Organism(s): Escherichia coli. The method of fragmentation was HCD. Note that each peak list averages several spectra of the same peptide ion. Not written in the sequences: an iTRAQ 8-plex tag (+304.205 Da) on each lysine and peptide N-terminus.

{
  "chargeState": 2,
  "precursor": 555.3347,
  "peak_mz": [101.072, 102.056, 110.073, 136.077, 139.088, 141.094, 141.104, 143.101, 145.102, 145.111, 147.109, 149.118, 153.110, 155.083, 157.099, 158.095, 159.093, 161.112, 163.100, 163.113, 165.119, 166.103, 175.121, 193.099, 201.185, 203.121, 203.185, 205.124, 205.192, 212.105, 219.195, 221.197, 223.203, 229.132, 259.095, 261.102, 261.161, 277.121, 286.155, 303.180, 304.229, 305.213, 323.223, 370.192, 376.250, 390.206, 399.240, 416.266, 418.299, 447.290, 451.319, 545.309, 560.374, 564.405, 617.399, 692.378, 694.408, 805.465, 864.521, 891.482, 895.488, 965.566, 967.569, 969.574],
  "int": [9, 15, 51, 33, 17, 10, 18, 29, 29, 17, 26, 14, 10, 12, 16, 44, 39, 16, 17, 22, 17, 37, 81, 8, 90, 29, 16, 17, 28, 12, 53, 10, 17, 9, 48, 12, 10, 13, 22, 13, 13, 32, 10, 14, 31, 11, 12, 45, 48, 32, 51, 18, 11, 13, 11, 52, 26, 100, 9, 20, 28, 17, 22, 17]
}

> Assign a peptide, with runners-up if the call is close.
{"LFELGAR": "confident, 99%"}

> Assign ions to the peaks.
175.121 = y1+; 303.180 = y3+; 416.266 = y4+; 545.309 = y5+; 692.378 = y6+; 418.299 = b1+; 694.408 = b3+; 864.521 = b5+; 158.095 = y1-NH3+; 229.132 = y2-NH3+; 286.155 = y3-NH3+; 399.240 = y4-NH3+; 390.206 = internal-FEL; 102.056 = imm E; 305.213 = whole tag

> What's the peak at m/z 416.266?
It is y4+ at m/z 416.266: the last 4 residues (LGAR), charge 1+.

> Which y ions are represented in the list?
y1, y3, y4, y5 and y6.

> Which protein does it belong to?
HTH-type transcriptional regulator KdgR (kdgR, P76268), residues 76 to 82.